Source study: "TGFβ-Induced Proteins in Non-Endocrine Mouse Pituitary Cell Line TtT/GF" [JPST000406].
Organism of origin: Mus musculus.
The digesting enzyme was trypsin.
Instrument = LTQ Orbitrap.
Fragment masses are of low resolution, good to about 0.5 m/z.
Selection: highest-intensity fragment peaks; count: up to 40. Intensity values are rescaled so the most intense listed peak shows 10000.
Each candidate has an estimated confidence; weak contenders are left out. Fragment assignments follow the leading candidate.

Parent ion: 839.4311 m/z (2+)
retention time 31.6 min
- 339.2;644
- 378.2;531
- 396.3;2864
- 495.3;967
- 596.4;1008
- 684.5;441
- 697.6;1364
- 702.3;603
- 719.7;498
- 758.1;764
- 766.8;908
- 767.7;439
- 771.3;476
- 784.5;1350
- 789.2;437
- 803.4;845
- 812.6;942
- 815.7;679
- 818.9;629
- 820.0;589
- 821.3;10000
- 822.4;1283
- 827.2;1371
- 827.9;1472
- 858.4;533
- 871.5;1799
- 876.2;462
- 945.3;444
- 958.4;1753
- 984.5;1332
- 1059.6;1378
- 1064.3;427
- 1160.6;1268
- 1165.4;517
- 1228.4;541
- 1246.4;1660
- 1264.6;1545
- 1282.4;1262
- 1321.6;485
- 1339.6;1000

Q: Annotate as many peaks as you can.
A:
| m/z | ion |
|---|---|
| 339.2 | y3 |
| 378.2 | y4-H2O |
| 396.3 | y4 |
| 495.3 | y5 |
| 596.4 | y6 |
| 697.6 | y7 |
| 702.3 | b7-H2O |
| 784.5 | y8 |
| 871.5 | y9 |
| 958.4 | y10 |
| 1059.6 | y11 |
| 1160.6 | y12 |
| 1264.6 | b13-H2O |
| 1321.6 | b14-H2O |
| 1339.6 | b14 |

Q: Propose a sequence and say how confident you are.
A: TTITTTTSSSTTVGSAR[Label:13C(6)]
Certainty: very high
Next best: -

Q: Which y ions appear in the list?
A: y3, y4, y5, y6, y7, y8, y9, y10, y11 and y12.

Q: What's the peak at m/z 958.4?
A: Peak m/z 958.4 -> y10: the last 10 residues (SSSTTVGSAR), charge 1+.

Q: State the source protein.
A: Myeloid-associated differentiation marker (Myadm, O35682), residues 8 to 24.